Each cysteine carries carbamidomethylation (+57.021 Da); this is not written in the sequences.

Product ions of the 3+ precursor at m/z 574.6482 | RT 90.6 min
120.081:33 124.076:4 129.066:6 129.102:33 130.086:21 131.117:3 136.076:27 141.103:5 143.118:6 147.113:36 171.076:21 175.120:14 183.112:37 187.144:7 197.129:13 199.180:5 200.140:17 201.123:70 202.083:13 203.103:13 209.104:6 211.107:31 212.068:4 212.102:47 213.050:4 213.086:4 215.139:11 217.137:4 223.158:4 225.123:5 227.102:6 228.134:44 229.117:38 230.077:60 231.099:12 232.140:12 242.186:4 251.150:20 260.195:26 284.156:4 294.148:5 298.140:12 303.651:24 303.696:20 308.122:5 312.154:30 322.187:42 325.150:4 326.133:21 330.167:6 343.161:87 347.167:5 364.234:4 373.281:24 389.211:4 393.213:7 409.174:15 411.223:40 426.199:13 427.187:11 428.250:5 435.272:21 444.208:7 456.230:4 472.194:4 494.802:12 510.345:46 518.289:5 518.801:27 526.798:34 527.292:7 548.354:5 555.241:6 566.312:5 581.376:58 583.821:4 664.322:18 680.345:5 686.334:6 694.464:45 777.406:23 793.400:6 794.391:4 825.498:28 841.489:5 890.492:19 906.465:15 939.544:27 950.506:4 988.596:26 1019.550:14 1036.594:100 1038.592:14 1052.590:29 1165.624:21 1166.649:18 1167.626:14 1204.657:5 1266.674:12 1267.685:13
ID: no peptide assigned
Measured neutral mass: 1720.923 Da

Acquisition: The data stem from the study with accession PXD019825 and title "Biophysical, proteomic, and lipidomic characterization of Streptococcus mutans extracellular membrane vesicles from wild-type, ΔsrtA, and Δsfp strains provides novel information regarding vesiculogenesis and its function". The sample was sourced from Streptococcus mutans serotype C. The sample: material: cytoplasmic membrane; medium: Terleckyj defined medium; genotype: wild type. Cleavage enzyme: trypsin. Measured on Q Exactive HF.